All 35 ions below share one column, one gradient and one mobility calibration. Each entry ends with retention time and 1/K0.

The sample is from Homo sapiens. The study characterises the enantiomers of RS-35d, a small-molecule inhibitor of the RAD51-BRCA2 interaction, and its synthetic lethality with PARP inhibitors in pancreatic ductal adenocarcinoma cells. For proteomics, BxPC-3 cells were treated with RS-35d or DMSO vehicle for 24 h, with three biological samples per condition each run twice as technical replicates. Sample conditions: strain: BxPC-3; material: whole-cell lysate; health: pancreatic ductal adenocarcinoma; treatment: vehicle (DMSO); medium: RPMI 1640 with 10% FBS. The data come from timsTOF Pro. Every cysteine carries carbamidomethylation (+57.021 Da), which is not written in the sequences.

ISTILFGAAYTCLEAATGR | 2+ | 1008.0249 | 51.6 min | 1.240
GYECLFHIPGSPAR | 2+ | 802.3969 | 36.6 min | 1.030
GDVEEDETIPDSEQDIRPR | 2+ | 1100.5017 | 26.1 min | 1.140
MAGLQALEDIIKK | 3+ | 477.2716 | 43.2 min | 0.765
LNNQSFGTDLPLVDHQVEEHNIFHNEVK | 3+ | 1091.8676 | 37.5 min | 1.049
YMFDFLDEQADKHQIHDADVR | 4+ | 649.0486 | 35.7 min | 0.891
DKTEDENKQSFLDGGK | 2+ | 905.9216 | 16.4 min | 1.037
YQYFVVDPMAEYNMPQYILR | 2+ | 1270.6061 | 54.6 min | 1.283
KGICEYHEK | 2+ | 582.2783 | 10.4 min | 0.880
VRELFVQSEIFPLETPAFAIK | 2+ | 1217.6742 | 51.5 min | 1.298
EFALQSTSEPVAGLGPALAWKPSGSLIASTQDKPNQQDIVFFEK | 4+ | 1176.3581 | 49.7 min | 1.206
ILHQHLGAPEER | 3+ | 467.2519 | 14.6 min | 0.761
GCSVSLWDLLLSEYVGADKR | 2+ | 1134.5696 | 56.7 min | 1.290
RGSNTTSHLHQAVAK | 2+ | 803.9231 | 8.6 min | 1.067
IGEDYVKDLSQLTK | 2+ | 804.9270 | 38.2 min | 1.088
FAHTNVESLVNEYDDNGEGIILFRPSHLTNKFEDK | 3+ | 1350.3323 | 41.7 min | 1.134
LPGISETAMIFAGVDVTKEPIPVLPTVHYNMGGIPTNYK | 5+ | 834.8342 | 54.7 min | 1.049
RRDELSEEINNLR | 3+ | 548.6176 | 24.7 min | 0.799
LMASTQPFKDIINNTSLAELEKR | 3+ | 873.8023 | 42.3 min | 1.077
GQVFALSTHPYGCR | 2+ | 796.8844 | 26.8 min | 1.047
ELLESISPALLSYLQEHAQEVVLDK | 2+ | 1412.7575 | 57.0 min | 1.390
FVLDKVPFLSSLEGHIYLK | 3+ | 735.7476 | 51.2 min | 0.971
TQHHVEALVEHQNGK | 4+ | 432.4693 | 11.7 min | 0.737
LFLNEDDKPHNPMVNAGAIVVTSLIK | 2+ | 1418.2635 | 47.7 min | 1.346
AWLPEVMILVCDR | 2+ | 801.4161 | 55.1 min | 1.025
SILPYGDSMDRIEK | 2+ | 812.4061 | 31.9 min | 1.060
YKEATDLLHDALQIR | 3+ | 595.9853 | 37.7 min | 0.817
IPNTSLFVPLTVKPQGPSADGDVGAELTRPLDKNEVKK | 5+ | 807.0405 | 38.9 min | 1.028
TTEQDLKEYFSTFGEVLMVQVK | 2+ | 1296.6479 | 56.0 min | 1.332
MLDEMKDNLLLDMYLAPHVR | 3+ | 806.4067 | 47.9 min | 1.022
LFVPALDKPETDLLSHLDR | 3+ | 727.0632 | 44.4 min | 0.957
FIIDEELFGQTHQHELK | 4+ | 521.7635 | 37.0 min | 0.775
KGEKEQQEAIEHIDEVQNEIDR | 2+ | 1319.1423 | 28.4 min | 1.204
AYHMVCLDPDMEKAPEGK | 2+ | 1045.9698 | 27.0 min | 1.170
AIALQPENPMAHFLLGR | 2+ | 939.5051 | 46.1 min | 1.156